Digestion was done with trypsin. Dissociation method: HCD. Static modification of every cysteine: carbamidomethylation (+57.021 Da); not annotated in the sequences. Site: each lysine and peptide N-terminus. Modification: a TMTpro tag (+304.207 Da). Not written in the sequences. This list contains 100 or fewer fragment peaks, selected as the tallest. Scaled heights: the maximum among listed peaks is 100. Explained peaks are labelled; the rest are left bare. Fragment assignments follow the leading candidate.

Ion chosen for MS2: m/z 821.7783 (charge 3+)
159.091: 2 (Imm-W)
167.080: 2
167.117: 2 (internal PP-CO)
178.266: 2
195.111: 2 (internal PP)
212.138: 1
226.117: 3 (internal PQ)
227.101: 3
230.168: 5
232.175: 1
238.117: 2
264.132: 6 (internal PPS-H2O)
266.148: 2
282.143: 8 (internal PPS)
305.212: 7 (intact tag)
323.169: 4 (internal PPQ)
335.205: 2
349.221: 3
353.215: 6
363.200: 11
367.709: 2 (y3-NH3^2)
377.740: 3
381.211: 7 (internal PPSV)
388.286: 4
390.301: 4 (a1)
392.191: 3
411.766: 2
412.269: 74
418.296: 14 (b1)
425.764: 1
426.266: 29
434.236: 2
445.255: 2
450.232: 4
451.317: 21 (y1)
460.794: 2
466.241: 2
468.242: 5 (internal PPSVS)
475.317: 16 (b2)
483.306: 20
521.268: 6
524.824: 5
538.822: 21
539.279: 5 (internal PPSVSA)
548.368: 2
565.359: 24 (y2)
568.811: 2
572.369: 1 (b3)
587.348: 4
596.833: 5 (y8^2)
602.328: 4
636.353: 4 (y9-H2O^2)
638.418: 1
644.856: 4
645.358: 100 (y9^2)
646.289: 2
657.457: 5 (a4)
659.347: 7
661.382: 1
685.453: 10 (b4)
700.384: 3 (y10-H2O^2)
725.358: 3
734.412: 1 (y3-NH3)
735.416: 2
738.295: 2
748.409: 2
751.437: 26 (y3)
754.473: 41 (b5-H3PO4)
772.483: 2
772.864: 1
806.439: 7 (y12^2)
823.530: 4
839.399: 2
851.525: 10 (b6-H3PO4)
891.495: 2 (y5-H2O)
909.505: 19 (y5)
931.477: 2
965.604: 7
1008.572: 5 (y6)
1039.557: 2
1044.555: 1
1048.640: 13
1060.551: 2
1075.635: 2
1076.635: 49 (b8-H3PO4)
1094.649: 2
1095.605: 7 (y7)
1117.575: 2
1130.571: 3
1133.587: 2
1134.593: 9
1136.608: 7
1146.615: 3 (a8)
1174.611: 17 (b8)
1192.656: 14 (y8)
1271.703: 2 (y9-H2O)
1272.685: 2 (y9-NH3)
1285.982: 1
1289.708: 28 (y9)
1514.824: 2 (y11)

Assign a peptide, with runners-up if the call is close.
1. LGPIS(ph)PPQPPSVSAWNK (confidence 99%)

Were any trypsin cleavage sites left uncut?
None.

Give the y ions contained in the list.
y1, y2, y3, y5, y6, y7, y8, y9, y11 and y12.

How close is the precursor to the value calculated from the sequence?
The calculated value is m/z 821.7813, and the resulting error is -3.6 ppm.